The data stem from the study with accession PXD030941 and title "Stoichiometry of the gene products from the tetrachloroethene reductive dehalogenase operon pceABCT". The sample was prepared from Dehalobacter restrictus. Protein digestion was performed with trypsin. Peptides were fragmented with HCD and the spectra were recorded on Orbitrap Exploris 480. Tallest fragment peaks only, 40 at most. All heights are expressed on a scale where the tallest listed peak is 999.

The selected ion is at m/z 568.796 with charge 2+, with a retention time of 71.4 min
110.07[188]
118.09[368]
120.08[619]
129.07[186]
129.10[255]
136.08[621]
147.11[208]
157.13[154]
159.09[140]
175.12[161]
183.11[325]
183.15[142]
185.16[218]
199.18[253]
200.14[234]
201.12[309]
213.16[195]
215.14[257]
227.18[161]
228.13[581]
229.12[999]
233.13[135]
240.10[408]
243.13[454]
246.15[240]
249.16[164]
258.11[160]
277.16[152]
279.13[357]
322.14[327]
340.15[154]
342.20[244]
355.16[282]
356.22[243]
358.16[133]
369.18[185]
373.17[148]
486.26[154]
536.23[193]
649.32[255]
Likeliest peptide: IDVSAYLEQV (very strong, 99%)
Calculated monoisotopic mass: 1135.5761 Da; Intensity explained: 38%; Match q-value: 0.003; Species: Dehalobacter restrictus; Observed mass: 1135.577 Da; Specificity: one end was not made by the enzyme; Residues whose order the peaks leave open: I1-D2, V3-A5, L7-E8
Peak assignments: y(1) = 118.09; imm. Y = 136.08; a(2) = 201.12; y(2)-H2O = 228.13; b(2) = 229.12; y(2) = 246.15; int. SAY = 322.14; y(3)-NH3 = 358.16; int. DVSA = 373.17; b(5) = 486.26; b(6) = 649.32